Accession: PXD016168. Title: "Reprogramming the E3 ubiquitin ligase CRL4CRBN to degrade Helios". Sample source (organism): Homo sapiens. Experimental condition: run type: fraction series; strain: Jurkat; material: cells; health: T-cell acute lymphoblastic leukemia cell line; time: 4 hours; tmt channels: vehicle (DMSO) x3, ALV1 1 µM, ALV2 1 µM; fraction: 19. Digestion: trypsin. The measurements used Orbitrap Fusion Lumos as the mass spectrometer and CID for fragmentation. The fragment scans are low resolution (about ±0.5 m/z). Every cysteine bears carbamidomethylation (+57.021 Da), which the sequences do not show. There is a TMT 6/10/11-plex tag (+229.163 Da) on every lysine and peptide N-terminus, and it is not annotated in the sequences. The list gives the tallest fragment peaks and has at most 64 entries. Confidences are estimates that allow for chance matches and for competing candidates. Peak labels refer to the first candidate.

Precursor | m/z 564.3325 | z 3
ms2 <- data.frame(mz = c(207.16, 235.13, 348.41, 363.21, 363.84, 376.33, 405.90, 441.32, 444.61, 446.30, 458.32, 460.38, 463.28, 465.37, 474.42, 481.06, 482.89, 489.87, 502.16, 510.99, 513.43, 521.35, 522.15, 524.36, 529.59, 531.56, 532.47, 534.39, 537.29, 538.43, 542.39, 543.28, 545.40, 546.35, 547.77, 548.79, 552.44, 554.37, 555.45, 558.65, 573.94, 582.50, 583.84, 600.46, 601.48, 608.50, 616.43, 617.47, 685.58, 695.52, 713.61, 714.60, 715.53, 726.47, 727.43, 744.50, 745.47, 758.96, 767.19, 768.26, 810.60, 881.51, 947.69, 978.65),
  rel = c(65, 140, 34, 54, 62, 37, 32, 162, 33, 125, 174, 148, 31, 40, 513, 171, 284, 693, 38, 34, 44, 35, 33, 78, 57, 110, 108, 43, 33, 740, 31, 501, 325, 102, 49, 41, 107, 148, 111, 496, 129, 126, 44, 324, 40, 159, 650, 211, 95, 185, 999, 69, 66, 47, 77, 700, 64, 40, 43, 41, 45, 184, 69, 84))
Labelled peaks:
441.32: y(8)^2 or y(4)-NH3
458.32: y(4)
465.37: b(7)-H2O^2
474.42: b(7)^2
481.06: y(9)-H2O^2
489.87: y(9)^2
513.43: b(3)
538.43: b(8)^2
545.40: y(5)
558.65: precursor-H2O^3
573.94: b(9)^2
582.50: b(4)-H2O
600.46: b(4)
601.48: b(4) isotope
608.50: b(10)-H2O^2
616.43: y(6)
685.58: a(5)
695.52: b(5)-H2O
713.61: b(5)
714.60: b(5) isotope
726.47: y(7)-H2O
727.43: y(7)-NH3
744.50: y(7)
745.47: y(7) isotope
758.96: b(13)^2
810.60: b(6)
881.51: y(8)
947.69: b(7)
978.65: y(9)
First choice: GILSLPHQASPVSR
Assignment confidence: 0.99
PTMs: only the fixed ones
Molecular formula: C72[13C]4H128N21[15N]O21
Mass error: +1.6 ppm
Share of listed intensity explained: 71%
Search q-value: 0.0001
Neutral mass: 1689.976 Da
Residues whose order the peaks leave open: G1-L3, P11-S13